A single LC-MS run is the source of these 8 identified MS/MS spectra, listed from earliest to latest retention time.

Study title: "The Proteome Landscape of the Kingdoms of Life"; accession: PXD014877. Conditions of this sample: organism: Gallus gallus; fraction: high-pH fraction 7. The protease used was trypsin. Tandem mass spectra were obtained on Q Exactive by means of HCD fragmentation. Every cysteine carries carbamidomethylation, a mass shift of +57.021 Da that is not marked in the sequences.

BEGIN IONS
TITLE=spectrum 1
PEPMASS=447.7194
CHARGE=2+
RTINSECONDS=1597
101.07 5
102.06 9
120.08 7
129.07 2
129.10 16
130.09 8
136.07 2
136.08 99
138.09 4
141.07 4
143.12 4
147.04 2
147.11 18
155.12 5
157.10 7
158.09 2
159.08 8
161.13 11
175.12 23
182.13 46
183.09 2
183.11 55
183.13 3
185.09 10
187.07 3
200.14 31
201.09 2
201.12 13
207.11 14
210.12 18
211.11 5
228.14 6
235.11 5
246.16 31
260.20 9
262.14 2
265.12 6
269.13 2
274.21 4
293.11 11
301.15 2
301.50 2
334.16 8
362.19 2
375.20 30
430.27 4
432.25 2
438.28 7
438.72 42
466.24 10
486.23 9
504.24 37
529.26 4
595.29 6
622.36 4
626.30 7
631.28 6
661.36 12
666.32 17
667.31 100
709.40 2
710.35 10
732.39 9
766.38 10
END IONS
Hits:
* QVYEEAR [0.99]
Modified residues: none
Mass error: -0.1 ppm
Share of listed intensity explained: 57%
Residues whose order the peaks leave open: none
Identified fragments: 101.07 a1, 102.06 imm. E, 136.08 imm. Y, 158.09 y1-NH3, 175.12 y1, 200.14 a2, 201.09 int(EA), 210.12 b2-H2O, 211.11 b2-NH3, 228.14 b2, 246.16 y2, 265.12 int(YE-CO), 293.11 int(YE), 334.16 y5^2, 375.20 y3, 438.72 parent-H2O^2, 486.23 y4-H2O, 504.24 y4, 631.28 b5-H2O, 667.31 y5, 766.38 y6

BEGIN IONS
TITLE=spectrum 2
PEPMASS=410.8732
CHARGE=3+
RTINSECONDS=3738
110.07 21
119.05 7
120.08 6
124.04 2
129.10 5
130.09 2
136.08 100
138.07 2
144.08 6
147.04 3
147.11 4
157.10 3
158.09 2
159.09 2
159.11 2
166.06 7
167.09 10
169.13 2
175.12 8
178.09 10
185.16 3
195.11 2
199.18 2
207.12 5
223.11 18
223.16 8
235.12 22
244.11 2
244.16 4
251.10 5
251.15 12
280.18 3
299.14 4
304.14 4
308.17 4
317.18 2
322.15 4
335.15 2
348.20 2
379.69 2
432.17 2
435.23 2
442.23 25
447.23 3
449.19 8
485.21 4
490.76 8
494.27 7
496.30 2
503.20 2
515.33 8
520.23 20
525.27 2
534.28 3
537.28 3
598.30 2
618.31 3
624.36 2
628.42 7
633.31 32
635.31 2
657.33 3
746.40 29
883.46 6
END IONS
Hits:
* YSPHLLANCR [0.99]
Modified residues: only the fixed ones
Mass error: +0.2 ppm
Share of listed intensity explained: 72%
Residues whose order the peaks leave open: none
Identified fragments: 110.07 imm. H, 136.08 imm. Y, 158.09 y1-NH3, 175.12 y1, 207.12 int(PH-CO), 223.11 a2, 223.16 int(HL-CO), 235.12 int(PH), 251.10 b2, 251.15 int(HL), 304.14 int(SPH-H2O), 322.15 int(SPH), 335.15 y2, 348.20 int(PHL), 432.17 y3-NH3, 435.23 int(SPHL), 442.23 y7^2, 449.19 y3, 485.21 b4, 490.76 y8^2, 503.20 y4-NH3, 520.23 y4, 525.27 y9-H2O^2, 534.28 y9^2, 598.30 b5, 633.31 y5, 746.40 y6, 883.46 y7

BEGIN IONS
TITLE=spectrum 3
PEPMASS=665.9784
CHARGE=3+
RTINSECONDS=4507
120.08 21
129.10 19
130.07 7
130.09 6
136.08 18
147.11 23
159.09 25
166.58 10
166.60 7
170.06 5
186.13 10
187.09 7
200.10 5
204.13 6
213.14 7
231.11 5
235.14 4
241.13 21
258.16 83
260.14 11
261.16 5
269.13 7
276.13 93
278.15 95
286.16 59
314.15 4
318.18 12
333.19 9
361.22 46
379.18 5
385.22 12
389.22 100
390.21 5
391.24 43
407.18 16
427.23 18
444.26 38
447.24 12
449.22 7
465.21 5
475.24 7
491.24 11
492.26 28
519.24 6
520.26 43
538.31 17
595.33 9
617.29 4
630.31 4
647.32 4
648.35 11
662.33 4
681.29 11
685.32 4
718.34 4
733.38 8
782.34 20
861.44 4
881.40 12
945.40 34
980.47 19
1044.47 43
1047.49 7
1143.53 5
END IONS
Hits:
* AQQEEVYTDAQAEESLGK [0.90]
Modified residues: none
Mass error: +3.2 ppm
Share of listed intensity explained: 9%
Residues whose order the peaks leave open: A1-Q2, Q3-V6, Y7-T8, D9-A10, E13-L16
Identified fragments: 129.10 y1-H2O, 130.09 y1-NH3, 136.08 imm. Y, 147.11 y1, 200.10 b2, 204.13 y2, 662.33 y6, 685.32 b6, 733.38 y7, 861.44 y8, 1047.49 y10
Looks chimeric with: WVVYTSEM(+15.99)NGK, charge 2, m/z 665.31; its peaks: 286.16 b2, 318.18 y3, 385.22 b3, 465.21 y4, 681.29 y6, 782.34 y7, 945.40 y8, 1044.47 y9

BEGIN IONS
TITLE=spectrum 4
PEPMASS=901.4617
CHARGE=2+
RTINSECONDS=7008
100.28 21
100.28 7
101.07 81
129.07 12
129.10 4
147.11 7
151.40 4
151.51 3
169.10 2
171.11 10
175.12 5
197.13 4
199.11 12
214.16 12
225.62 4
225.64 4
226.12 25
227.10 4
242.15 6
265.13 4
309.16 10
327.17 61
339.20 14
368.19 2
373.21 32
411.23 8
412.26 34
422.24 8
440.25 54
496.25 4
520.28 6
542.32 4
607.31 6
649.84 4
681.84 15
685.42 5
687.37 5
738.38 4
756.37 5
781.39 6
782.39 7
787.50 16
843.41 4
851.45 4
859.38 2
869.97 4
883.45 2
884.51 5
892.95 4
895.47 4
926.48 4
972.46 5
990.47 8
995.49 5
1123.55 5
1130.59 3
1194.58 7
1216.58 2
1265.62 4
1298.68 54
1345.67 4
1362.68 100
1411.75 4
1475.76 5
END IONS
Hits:
* TPQIPAAQQM(+15.99)LSFPEK [0.99]
Modified residues: oxidation on M10
Mass error: +0.5 ppm
Share of listed intensity explained: 77%
Residues whose order the peaks leave open: T1-P2, Q9-L11, P14-E15
Identified fragments: 101.07 imm. Q, 129.10 y1-H2O, 147.11 y1, 169.10 int(PA), 171.11 a2, 199.11 b2, 214.16 int(QI-CO), 226.12 int(PQ), 227.10 int(PE), 242.15 int(QI), 309.16 b3-H2O, 327.17 b3, 339.20 int(PQI), 368.19 int(PAAQ), 373.21 y3, 412.26 a4, 422.24 b4-H2O, 440.25 b4, 496.25 int(PAAQQ), 520.28 y4, 607.31 y5, 649.84 y12-CH4SO^2, 681.84 y12^2, 892.95 parent-NH3^2, 995.49 y8, 1123.55 y9, 1130.59 y10-CH4SO, 1194.58 y10, 1265.62 y11, 1298.68 y12-CH4SO, 1362.68 y12, 1475.76 y13

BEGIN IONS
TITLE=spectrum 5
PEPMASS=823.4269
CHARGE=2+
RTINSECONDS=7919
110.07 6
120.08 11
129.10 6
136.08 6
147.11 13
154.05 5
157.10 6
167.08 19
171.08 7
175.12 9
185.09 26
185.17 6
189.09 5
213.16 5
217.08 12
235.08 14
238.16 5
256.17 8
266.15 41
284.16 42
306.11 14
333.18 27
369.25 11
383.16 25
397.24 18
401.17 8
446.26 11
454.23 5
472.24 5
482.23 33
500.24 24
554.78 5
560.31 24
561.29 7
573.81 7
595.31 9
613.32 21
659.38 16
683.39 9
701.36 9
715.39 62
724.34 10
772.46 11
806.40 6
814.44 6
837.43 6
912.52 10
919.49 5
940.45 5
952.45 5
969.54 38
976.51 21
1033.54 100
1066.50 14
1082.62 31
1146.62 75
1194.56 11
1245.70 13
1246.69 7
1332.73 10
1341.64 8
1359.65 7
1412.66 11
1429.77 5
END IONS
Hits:
* TDPSVLGGM(+15.99)IVNIGEK [0.99]
Modified residues: oxidation on M9
Mass error: -0.0 ppm
Share of listed intensity explained: 79%
Residues whose order the peaks leave open: T1-D2, G14-E15
Identified fragments: 129.10 y1-H2O, 147.11 y1, 157.10 int(PS-CO), 167.08 int(PS-H2O), 185.09 int(PS), 185.17 int(VL-CO), 189.09 a2, 213.16 int(VL), 217.08 b2, 266.15 int(PSV-H2O), 284.16 int(PSV), 333.18 y3, 383.16 b4-H2O, 397.24 int(PSVL), 401.17 b4, 446.26 y4, 472.24 a5, 482.23 b5-H2O, 500.24 b5, 560.31 y5, 573.81 y11^2, 595.31 b6-H2O, 613.32 b6, 659.38 y6, 683.39 y14-CH4SO^2, 715.39 y14^2, 772.46 y7, 912.52 y9-CH4SO, 919.49 y8, 969.54 y10-CH4SO, 976.51 y9, 1033.54 y10, 1082.62 y11-CH4SO, 1146.62 y11, 1245.70 y12, 1332.73 y13, 1429.77 y14

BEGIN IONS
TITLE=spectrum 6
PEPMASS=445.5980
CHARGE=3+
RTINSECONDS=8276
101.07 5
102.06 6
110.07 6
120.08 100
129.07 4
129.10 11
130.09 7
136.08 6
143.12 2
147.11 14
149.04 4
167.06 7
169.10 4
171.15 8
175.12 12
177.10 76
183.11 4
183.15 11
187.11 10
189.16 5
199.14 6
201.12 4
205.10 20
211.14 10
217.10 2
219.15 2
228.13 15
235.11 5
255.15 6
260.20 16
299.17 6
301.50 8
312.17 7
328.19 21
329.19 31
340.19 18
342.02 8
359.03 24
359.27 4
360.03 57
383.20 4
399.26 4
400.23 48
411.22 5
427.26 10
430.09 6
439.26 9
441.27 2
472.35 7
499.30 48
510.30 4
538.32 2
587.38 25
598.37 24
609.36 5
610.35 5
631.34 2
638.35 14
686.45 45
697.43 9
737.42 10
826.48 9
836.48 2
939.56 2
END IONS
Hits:
* AGVAPLEVVVAGPR [0.99]
Modified residues: none
Mass error: +0.3 ppm
Share of listed intensity explained: 39%
Residues whose order the peaks leave open: A1-G2, G12-P13
Identified fragments: 101.07 a2, 102.06 imm. E, 129.07 b2, 175.12 y1, 228.13 b3, 255.15 y2-NH3, 299.17 b4, 312.17 y3-NH3, 328.19 int(EVV), 329.19 y3, 340.19 int(PLE), 383.20 y4-NH3, 400.23 y4, 411.22 int(APLE), 427.26 int(EVVV), 439.26 int(PLEV), 441.27 int(LEVV), 499.30 y5, 510.30 y10-NH3^2, 538.32 int(PLEVV), 598.37 y6, 610.35 a7, 638.35 b7, 697.43 y7, 737.42 b8, 826.48 y8, 836.48 b9, 939.56 y9

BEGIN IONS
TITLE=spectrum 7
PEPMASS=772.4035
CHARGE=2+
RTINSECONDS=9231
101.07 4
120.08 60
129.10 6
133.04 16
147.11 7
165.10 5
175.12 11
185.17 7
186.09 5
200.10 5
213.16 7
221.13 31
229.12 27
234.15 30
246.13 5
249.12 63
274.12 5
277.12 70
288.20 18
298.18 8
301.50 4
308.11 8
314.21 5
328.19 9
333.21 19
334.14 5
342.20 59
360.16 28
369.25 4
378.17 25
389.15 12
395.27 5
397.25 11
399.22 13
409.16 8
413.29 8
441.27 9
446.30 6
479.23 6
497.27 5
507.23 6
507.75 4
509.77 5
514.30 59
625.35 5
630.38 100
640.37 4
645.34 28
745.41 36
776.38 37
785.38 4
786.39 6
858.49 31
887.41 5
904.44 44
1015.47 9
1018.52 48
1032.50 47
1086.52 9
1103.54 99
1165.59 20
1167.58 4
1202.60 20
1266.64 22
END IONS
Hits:
* LDLVAQQMMPEIR [0.99]
Modified residues: none
Mass error: +1.7 ppm
Share of listed intensity explained: 40%
Residues whose order the peaks leave open: L1-D2, P10-E11
Identified fragments: 101.07 imm. Q, 175.12 y1, 229.12 b2, 288.20 y2, 314.21 a3, 342.20 b3, 399.22 int(DLVA), 441.27 b4, 507.75 y8-H2O^2, 514.30 y4, 640.37 b6, 645.34 y5, 776.38 y6, 887.41 y7-NH3, 904.44 y7, 1015.47 y8-NH3, 1032.50 y8, 1086.52 y9-NH3, 1103.54 y9, 1202.60 y10
Looks chimeric with: FETFCLDPSLVSK, charge 2, m/z 771.88; its peaks: 147.11 y1, 234.15 y2, 277.12 b2, 333.21 y3, 378.17 b3, 446.30 y4, 630.38 y6, 745.41 y7, 858.49 y8, 1018.52 y9, 1165.59 y10, 1266.64 y11

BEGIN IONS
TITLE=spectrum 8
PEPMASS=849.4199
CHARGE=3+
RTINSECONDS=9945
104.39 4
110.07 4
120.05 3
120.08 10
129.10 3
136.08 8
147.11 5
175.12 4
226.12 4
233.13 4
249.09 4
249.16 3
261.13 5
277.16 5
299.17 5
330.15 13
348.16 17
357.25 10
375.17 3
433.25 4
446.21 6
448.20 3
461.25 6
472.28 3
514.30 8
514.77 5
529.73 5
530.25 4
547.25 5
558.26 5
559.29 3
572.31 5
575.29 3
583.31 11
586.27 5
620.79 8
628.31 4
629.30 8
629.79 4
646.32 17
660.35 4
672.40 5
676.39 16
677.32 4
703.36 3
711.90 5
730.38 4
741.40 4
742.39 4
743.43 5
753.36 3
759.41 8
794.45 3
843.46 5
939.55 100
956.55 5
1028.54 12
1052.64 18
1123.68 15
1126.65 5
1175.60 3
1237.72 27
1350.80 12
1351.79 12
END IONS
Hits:
* HREDIEDYISLFPLDDTRPSK [0.90]
Modified residues: none
Mass error: -2.8 ppm
Share of listed intensity explained: 16%
Residues whose order the peaks leave open: H1-D7, P13-D15, D16-S20
Identified fragments: 110.07 imm. H, 120.08 imm. F, 129.10 y1-H2O, 136.08 imm. Y, 147.11 y1, 448.20 b7^2, 514.77 y9^2, 529.73 b8^2, 586.27 b9^2, 620.79 b10-H2O^2, 629.79 b10^2, 677.32 b11-H2O^2, 703.36 y6, 1028.54 y9, 1175.60 y10